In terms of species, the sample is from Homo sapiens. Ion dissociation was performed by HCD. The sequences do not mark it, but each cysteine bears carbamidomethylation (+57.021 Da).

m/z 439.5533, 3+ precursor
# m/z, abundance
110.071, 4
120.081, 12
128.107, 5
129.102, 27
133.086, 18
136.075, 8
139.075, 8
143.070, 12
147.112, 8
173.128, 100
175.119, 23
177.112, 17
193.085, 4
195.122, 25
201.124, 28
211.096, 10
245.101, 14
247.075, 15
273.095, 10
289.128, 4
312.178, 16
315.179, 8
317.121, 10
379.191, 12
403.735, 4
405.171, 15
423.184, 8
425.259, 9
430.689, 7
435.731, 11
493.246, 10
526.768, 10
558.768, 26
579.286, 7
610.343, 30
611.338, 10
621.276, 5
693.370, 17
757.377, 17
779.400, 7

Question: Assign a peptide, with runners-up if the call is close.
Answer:
  TVMDLM[Oxidation]GQLHR	confident, 99%

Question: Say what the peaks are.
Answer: y1 (175.119), y2 (312.178), y3 (425.259), y5 (610.343), y6 (757.377), y6++ (379.191), y7++ (435.731), y8++ (493.246), y9++ (558.768), b2 (201.124), y7-CH4SO++ (403.735), y9-CH4SO++ (526.768), a2 (173.128), internal MD (247.075), imm H (110.071)

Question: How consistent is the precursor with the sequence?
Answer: Error +0.3 ppm vs. calculated m/z 439.5532.